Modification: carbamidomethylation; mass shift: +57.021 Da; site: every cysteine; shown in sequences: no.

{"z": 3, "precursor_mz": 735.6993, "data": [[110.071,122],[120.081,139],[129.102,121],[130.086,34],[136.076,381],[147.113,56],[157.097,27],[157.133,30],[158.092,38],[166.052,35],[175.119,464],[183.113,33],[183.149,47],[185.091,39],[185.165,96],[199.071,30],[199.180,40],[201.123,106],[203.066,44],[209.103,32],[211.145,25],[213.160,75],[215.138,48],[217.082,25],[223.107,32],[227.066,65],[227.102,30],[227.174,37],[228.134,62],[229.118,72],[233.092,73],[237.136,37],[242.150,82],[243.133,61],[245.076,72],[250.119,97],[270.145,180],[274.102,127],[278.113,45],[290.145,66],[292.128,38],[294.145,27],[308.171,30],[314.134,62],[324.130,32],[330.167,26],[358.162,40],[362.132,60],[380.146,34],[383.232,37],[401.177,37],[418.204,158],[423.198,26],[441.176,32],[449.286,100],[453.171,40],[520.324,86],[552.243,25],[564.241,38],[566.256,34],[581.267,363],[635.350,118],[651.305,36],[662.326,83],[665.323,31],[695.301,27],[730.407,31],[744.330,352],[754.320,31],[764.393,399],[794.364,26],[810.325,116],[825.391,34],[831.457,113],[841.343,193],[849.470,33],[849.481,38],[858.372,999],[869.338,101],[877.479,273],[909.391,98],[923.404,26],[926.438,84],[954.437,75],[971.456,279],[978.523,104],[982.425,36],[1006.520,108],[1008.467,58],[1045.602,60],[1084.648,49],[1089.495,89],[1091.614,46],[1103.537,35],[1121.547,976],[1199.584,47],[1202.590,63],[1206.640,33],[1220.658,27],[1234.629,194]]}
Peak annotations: 858.37 y6, 1121.55 b10, 175.12 y1, 764.39 b7, 136.08 imm. Y, 581.27 y4, 744.33 y5, 971.46 y7, 877.48 b8, 1234.63 b11, 841.34 y6-NH3, 418.20 y3, 110.07 imm. H, 635.35 b6, 1006.52 b9, 201.12 internal DL-CO, 978.52 a9, 449.29 b4, 250.12 internal NY-CO, 185.17 a2, 520.32 b5, 213.16 b2, 954.44 y7-NH3, 229.12 internal DL, 245.08 internal DE, 290.15 y2, 227.07 internal DE-H2O, 228.13 internal IN, 243.13 internal EL, 215.14 internal EL-CO, 278.11 internal NY, 453.17 internal HADE, 199.18 internal LI-CO, 358.16 internal DEL, 158.09 y1-NH3, 292.13 internal YQ, 564.24 y4-NH3, 849.48 a8, 401.18 y3-NH3, 237.14 internal VH, 227.17 internal LI, 1103.54 b10-H2O, 1206.64 a11, 324.13 internal HAD, 209.10 internal HA, 441.18 internal NYY, 308.17 internal VHA, 423.20 internal VHAD, 217.08 internal DE-CO
Candidate sequences:
  IVVHADELEDLINYYQDR (confidence 99%)
Modifications: none | Elemental formula: C98H149N25O33 | Monoisotopic mass: 2204.0750 Da | Precursor error: +0.5 ppm | Precursor neutral mass: 2204.076 Da | Residues whose order the peaks leave open: I1-V2, V3-H4

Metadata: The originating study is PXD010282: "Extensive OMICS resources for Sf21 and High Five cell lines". Species listed for the study: Spodoptera frugiperda and Trichoplusia ni. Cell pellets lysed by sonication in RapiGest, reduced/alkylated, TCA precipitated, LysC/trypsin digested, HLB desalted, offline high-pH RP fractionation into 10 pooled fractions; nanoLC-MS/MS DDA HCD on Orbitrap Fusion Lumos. Experimental condition: strain: Sf21; material: cells; extract: tryptic peptides, high pH reversed-phase prefractionated; method: MaxQuant Andromeda peak list, HCD FTMS. Digest: trypsin. The peak lists were processed by MaxQuant, which moves fragments of known charge to their 1+ m/z.